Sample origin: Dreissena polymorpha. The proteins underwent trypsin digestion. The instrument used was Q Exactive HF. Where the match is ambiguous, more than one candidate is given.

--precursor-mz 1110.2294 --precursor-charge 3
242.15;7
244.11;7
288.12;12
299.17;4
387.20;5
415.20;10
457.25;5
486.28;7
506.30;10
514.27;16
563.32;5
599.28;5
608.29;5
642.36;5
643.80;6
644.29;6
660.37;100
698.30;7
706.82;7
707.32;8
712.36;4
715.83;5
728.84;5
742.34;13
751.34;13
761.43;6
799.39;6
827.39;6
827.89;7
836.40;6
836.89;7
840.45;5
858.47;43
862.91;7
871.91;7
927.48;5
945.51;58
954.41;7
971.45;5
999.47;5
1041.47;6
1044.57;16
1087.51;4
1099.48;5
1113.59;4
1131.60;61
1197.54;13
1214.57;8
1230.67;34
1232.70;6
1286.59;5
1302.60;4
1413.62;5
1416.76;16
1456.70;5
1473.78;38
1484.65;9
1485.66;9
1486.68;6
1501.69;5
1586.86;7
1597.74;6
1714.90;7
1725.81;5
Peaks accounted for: 506.30 y(4) | 563.32 y(5) +G | 660.37 y(6) +P | 761.43 y(7) +T | 858.47 y(8) +P | 945.51 y(9) +S | 1044.57 y(10) +V | 1131.60 y(11) +S | 1230.67 y(12) +V | 1416.76 y(13) +W | 1473.78 y(14) +G | 1586.86 y(15) +L | 1714.90 y(17) +GA | 971.45 b(8) | 1214.57 b(11) +SGV | 715.83 b(13)^2 +SE | 1501.69 b(14) +A | 751.34 b(14)^2 | 836.40 b(16)^2 +IG | 871.91 b(17)^2 +A | 1113.59 y(11)-18 | 954.41 b(8)-17 | 1197.54 b(11)-17 | 599.28 b(11)-17^2 | 1413.62 b(13)-17 | 706.82 b(13)-18^2 | 707.32 b(13)-17^2 | 1484.65 b(14)-17 | 742.34 b(14)-18^2 | 1597.74 b(15)-17 | 827.39 b(16)-18^2 | 827.89 b(16)-17^2 | 1725.81 b(17)-17 | 862.91 b(17)-18^2 | 242.15 internal AIG | 244.11 internal GW | 288.12 internal SEA | 299.17 internal GALG | 415.20 internal PGPY | 514.27 internal PGPYV | 1485.66 b(14)-17 13C
Ranking:
#1 QSPM[+15.9949]FNHLSGVSEAIGALGWVSVSPTPGPYVK (prob. 99%)
Chemical formula: C151H230N38O45S
Calculated monoisotopic mass: 3327.6598 Da
Precursor mass error: +2.0 ppm
Species: Dreissena polymorpha